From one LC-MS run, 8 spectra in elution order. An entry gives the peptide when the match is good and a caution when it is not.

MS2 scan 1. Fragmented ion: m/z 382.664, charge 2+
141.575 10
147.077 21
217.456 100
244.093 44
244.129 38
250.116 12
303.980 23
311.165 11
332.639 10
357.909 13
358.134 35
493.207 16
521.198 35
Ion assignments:
| m/z | ion |
|---|---|
| 147.08 | y2 |
| 244.09 | b2 |
| 244.13 | y3 |
| 358.13 | b3 |
| 493.21 | a4 |
| 521.20 | b4 |
Proposed peptides:
  DQNYPGA, probability 95%
Modified residues: none; Explained intensity: 52%; Taxon: Achromobacter lyticus

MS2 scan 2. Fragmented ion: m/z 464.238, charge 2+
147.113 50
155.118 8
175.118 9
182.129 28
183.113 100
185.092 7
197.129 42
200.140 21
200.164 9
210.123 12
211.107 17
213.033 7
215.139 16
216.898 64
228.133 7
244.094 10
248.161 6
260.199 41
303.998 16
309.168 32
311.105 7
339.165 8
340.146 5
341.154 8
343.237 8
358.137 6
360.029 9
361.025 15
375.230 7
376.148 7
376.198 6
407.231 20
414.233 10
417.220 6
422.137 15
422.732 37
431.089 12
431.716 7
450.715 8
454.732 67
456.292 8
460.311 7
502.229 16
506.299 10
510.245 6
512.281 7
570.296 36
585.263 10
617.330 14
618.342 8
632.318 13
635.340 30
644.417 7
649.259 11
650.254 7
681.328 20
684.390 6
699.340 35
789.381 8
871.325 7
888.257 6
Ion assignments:
| m/z | ion |
|---|---|
| 147.11 | y1 |
| 200.14 | a2 |
| 210.12 | b2-H2O |
| 211.11 | b2-NH3 |
| 228.13 | b2 |
| 260.20 | y2 |
| 339.17 | b3-H2O |
| 340.15 | b3-NH3 |
| 343.24 | y3-CH4SO |
| 407.23 | y3 |
| 454.73 | prec-H2O²⁺ |
| 502.23 | b4-H2O |
| 506.30 | y4-CH4SO |
| 570.30 | y4 |
| 635.34 | y5-CH4SO |
| 649.26 | b5-H2O |
| 650.25 | b5-NH3 |
| 681.33 | y5-H2O |
| 699.34 | y5 |
Proposed peptides:
  QVEYM(+15.99)IK at M+1, probability 99%
Modified residues: oxidation on M5; Explained intensity: 40%; Taxon: Danio rerio

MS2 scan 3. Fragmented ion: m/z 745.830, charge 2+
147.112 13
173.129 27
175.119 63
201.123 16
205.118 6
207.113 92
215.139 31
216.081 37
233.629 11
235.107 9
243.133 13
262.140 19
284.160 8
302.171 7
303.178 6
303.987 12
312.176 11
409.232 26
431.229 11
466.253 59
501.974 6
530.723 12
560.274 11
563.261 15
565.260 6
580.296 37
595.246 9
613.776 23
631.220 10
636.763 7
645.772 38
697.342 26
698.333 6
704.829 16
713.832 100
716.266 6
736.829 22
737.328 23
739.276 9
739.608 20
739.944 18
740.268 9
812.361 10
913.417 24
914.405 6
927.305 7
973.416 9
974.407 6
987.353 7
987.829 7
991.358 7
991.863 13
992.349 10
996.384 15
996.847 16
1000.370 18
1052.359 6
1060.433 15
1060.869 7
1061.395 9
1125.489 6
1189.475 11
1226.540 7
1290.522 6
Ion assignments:
| m/z | ion |
|---|---|
| 173.13 | a2 |
| 175.12 | y1 |
| 201.12 | b2 |
| 284.16 | b3-H2O |
| 302.17 | b3 |
| 303.18 | y2 |
| 431.23 | y3 |
| 530.72 | b9²⁺ |
| 560.27 | y4 |
| 595.25 | y9²⁺ |
| 613.78 | y10-CH4SO²⁺ |
| 636.76 | y10-H2O²⁺ |
| 645.77 | y10²⁺ |
| 697.34 | y5 |
| 713.83 | prec-CH4SO²⁺ |
| 736.83 | prec-H2O²⁺ |
| 737.33 | prec-NH3²⁺ |
| 812.36 | y6 |
| 913.42 | y7 |
| 1060.43 | b9 |
| 1125.49 | y9-CH4SO |
| 1189.48 | y9 |
| 1226.54 | y10-CH4SO |
| 1290.52 | y10 |
Proposed peptides:
  SLTEM(+15.99)TDHEQQR, probability 99%
Modified residues: oxidation on M5; Explained intensity: 43%; Taxon: Danio rerio

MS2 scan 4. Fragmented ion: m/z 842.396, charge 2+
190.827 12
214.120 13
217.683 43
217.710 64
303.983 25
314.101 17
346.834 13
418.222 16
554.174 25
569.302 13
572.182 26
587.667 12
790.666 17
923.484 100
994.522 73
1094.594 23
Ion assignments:
| m/z | ion |
|---|---|
| 569.30 | y5 |
| 572.18 | b5-H2O |
| 923.48 | y9 |
| 994.52 | y10 |
Proposed peptides:
  EEDDTVAPSAVFTSSK at M+1, probability 60%

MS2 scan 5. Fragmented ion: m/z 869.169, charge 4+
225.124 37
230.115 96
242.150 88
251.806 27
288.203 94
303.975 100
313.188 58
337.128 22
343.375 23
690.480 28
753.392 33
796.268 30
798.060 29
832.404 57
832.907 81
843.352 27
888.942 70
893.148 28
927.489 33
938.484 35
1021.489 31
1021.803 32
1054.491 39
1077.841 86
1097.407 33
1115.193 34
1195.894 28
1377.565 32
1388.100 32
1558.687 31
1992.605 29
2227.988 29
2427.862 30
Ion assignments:
| m/z | ion |
|---|---|
| 225.12 | b2-NH3 |
| 230.12 | int. SAA |
| 242.15 | b2 |
| 288.20 | y2 |
| 313.19 | b3 |
| 832.40 | y16²⁺ |
| 832.91 | y16²⁺ 13C |
| 888.94 | y17²⁺ |
| 927.49 | y9 |
| 938.48 | y18²⁺ |
| 1021.49 | b10-H2O |
| 1077.84 | y31³⁺ |
Proposed peptides:
  IQAVNDFGHGPESNMVIGYSGEDKPSAAPTDLR at M+1, probability 60%

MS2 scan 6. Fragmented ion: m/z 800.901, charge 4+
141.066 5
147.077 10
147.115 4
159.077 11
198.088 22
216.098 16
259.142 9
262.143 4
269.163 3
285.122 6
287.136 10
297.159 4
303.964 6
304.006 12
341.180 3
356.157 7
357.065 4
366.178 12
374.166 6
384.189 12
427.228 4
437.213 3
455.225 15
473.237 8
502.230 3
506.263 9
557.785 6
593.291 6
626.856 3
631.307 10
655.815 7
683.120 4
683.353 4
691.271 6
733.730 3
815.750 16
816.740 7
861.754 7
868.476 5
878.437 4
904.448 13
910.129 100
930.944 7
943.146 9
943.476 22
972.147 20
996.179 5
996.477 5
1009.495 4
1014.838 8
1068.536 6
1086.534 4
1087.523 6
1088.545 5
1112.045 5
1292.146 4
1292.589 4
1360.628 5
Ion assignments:
| m/z | ion |
|---|---|
| 141.07 | b2-H2O |
| 147.12 | y1 |
| 159.08 | b2 |
| 198.09 | b3-H2O |
| 216.10 | b3 |
| 259.14 | a4 |
| 262.14 | y2 |
| 287.14 | b4 |
| 356.16 | b5-H2O |
| 374.17 | b5 |
| 437.21 | int. HAEV |
| 455.23 | b6-H2O |
| 473.24 | b6 |
| 506.26 | y4 |
| 593.29 | y5 |
| 655.82 | y12²⁺ |
| 815.75 | y22³⁺ |
| 910.13 | y25³⁺ |
| 930.94 | y17²⁺ |
| 943.15 | y26³⁺ |
| 943.48 | y26³⁺ 13C |
| 972.15 | y27³⁺ |
| 1014.84 | y29³⁺ |
| 1086.53 | y10 |
| 1088.55 | y20²⁺ |
| 1292.59 | y12-H2O |
Proposed peptides:
  ASGASVPADLRPFAPPLQDSHGHAEVSPFDK, probability 90%
Modified residues: none; Explained intensity: 63%; Taxon: Danio rerio

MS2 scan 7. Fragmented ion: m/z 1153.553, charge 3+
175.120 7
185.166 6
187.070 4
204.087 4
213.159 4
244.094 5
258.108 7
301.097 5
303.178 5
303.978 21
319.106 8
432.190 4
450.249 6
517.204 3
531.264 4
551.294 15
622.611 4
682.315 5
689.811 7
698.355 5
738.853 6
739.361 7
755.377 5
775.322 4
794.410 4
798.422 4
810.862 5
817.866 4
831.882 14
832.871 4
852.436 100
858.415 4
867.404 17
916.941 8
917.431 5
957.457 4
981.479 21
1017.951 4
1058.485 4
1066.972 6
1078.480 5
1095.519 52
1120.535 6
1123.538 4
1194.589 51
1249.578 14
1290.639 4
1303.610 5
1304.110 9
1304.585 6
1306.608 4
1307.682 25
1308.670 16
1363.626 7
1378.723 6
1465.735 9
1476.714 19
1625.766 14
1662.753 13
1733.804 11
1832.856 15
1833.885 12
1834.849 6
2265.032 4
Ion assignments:
| m/z | ion |
|---|---|
| 175.12 | y1 |
| 185.17 | a2 |
| 187.07 | int. EG |
| 213.16 | b2 |
| 244.09 | int. NE |
| 258.11 | int. GEA |
| 301.10 | int. C(+57.02)SA-H2O |
| 303.18 | y2 |
| 319.11 | int. C(+57.02)SA |
| 432.19 | int. C(+57.02)SAI |
| 450.25 | y3 |
| 551.29 | y4 |
| 682.32 | b12²⁺ |
| 698.36 | y5 |
| 738.85 | b13²⁺ |
| 739.36 | b13²⁺ 13C |
| 755.38 | y6 |
| 794.41 | b7 |
| 831.88 | b15²⁺ |
| 852.44 | y7 |
| 858.42 | b16-H2O²⁺ |
| 867.40 | b16²⁺ |
| 916.94 | b17²⁺ |
| 957.46 | b8 |
| 981.48 | y8 |
| 1066.97 | b20-H2O²⁺ |
| 1078.48 | y9-NH3 |
| 1095.52 | y9 |
| 1120.54 | b9 |
| 1123.54 | b21-H2O²⁺ |
| 1194.59 | y10 |
| 1249.58 | b10 |
| 1290.64 | y11-NH3 |
| 1303.61 | b24²⁺ |
| 1304.11 | b24²⁺ 13C |
| 1306.61 | b11 |
| 1307.68 | y11 |
| 1363.63 | b12 |
| 1378.72 | y12 |
| 1465.74 | y13 |
| 1476.71 | b13 |
| 1625.77 | y14 |
| 1662.75 | b15 |
| 1733.80 | b16 |
| 1832.86 | b17 |
Proposed peptides:
  VITVEDHYYEGGLGEAVC(+57.02)SAIVNEPGFTFQR at M+1, probability 99%
Modified residues: carbamidomethylation on C18; Explained intensity: 82%; Taxon: Danio rerio

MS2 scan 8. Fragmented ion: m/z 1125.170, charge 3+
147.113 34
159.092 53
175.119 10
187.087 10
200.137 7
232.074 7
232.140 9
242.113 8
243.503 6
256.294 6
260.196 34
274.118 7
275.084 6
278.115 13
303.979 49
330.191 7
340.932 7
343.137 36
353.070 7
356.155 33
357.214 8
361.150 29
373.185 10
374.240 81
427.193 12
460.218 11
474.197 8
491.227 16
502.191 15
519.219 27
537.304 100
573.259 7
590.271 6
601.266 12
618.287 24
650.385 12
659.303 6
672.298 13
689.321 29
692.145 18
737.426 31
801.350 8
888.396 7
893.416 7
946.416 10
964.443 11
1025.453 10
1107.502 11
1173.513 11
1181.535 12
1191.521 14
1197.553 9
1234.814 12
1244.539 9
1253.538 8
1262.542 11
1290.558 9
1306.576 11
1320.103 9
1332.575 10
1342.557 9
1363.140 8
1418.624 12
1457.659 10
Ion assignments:
| m/z | ion |
|---|---|
| 147.11 | y1 |
| 159.09 | immonium W |
| 242.11 | int. PSG |
| 260.20 | y2 |
| 274.12 | int. SW |
| 278.12 | int. YN |
| 343.14 | b3-H2O |
| 356.16 | int. PSGN |
| 357.21 | y3-NH3 |
| 361.15 | b3 |
| 373.19 | int. SWV |
| 374.24 | y3 |
| 460.22 | b4 |
| 537.30 | y4 |
| 573.26 | b5-H2O |
| 672.30 | y11-H2O²⁺ |
| 737.43 | y6 |
| 1332.58 | y25-H2O²⁺ |
| 1418.62 | y12 |
| 1457.66 | y27²⁺ |
Proposed peptides:
  SSWVMTC(+57.02)SYAPSGNLVASGGLDNMC(+47.98)TVYNLK, probability 35%

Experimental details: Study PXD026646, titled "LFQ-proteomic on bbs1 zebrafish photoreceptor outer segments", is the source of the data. The specimen is from Danio rerio. The sample: material: photoreceptor outer segments (retina); genotype: wild type sibling; time: adult, 5 months; extract: sucrose gradient enriched outer segments. The protein sample was treated with trypsin for digestion. The fragmentation method was HCD, and the measurements were made on Q Exactive HF.